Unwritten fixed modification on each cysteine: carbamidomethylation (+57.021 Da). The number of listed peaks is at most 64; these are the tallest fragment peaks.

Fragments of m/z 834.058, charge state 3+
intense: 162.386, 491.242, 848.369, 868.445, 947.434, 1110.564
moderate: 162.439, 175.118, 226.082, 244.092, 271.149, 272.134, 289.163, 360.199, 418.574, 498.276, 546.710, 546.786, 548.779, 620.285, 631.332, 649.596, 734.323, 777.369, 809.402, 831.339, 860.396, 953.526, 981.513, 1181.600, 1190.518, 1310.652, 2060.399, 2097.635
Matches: {"NRLNNQQLEAENEVNNEMANR": 0.99}
Modifications: none
Explained intensity: 81%
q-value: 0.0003
Precursor neutral mass: 2499.152 Da
Interpreted peaks:
y1	175.118
y2	289.163
y3	360.199
y4	491.242
y5	620.285
y6	734.323
y7	848.369
y8	947.434
y10	1190.518
b2	271.149
b4	498.276
b7	868.445
b8	981.513
b9	1110.564
b10	1181.600
b11	1310.652
b13(2+)	777.369
y2-NH3	272.134
y7-NH3	831.339
b9-H2O(2+)	546.786
a8	953.526
internal EN-H2O	226.082
internal EN	244.092

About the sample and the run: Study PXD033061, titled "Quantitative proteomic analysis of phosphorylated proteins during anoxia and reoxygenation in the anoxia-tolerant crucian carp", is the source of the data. Sample from Carassius carassius. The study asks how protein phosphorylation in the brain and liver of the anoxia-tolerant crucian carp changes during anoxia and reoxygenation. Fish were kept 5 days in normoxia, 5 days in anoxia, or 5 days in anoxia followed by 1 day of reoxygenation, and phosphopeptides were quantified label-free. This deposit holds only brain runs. Sample conditions: material: brain; extract: phosphopeptides (TiO2 enrichment). Protease used: trypsin. These spectra were measured on Q Exactive.